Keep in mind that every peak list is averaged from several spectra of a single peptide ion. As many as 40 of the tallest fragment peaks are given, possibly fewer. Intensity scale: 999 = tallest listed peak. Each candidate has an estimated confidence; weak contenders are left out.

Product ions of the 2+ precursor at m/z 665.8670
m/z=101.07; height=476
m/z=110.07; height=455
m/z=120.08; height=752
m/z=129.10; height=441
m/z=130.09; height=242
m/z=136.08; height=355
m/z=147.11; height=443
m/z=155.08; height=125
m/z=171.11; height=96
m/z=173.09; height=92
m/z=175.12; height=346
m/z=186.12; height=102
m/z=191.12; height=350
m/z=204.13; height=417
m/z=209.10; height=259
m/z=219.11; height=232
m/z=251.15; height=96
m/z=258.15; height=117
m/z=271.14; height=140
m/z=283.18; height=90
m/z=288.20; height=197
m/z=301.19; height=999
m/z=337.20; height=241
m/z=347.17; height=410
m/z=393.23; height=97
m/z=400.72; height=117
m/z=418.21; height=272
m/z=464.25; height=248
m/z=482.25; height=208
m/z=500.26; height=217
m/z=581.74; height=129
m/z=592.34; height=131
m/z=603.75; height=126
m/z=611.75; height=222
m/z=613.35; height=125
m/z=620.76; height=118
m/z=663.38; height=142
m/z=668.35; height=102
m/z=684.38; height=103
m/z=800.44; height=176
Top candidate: FAQAIHAKYPGK, 99%
Modifications: none
Share of listed intensity explained: 81%
Source protein: Isocitrate lyase (aceA, P0A9G6)
Position in protein: 301-312
Protein's organism: Escherichia coli
Order not shown by the fragments: F1-A2
Identified fragments: imm. Q at 101.07 | imm. H at 110.07 | imm. F at 120.08 | y1-H2O at 129.10 | y1-NH3 at 130.09 | imm. Y at 136.08 | y1 at 147.11 | internal-PG at 155.08 | y2-H2O at 186.12 | a2 at 191.12 | y2 at 204.13 | internal-HA at 209.10 | b2 at 219.11 | internal-IH at 251.15 | internal-AQA at 271.14 | y3-H2O at 283.18 | y3 at 301.19 | internal-HAK at 337.20 | b3 at 347.17 | internal-AIHA at 393.23 | y7²⁺ at 400.72 | b4 at 418.21 | y4 at 464.25 | internal-HAKY at 500.26 | y5 at 592.34 | y6 at 663.38 | b6 at 668.35 | y7 at 800.44

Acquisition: The analysed material came from Escherichia coli. MS2 fragmentation method: HCD.